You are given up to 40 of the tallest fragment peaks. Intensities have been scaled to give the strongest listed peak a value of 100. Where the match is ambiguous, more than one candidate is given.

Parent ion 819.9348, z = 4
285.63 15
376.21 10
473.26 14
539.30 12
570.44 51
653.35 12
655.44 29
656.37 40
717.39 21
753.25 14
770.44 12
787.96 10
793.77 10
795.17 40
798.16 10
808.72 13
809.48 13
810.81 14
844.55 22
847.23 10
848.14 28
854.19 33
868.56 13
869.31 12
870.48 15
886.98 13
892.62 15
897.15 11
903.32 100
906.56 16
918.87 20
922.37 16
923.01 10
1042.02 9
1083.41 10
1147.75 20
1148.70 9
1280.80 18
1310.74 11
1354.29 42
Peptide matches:
* (tmt)-LMQQNPAGELEGFQAQGHPPSLFPPK(tmt) - 0.90
Formula: C143[13C]8H232N36[15N]2O41S | Precursor error: -2.0 ppm | Matched intensity: 42% | Bond coverage: 11 of 25 | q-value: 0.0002 | Protein: Arginyl-tRNA--protein transferase 1 (ATE1, O95260) | Species: Homo sapiens | Neutral mass: 3275.710 Da | Residues the ladder does not order: L1-Q3, Q4-N5, P6-E11, G12-Q14, G17-H18, P19-L22
Peaks accounted for: y1+ at 376.21, y2+ at 473.26, y3+ at 570.44, y3++ at 285.63, y4+ at 717.39, y10++ at 653.35, y12++ at 753.25, y15++ at 918.87, y23+++ at 892.62, b5+ at 844.55, b14++ at 886.98, b15++ at 922.37, b18++ at 1083.41, b22++ at 1280.80, b23++ at 1354.29, y16+++ or b10++ at 656.37

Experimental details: The sample was sourced from Homo sapiens. Proteolysis was carried out with trypsin. Spectra were acquired by CID fragmentation; the instrument was Orbitrap Fusion. MS2 resolution: low (0.5 m/z tolerance).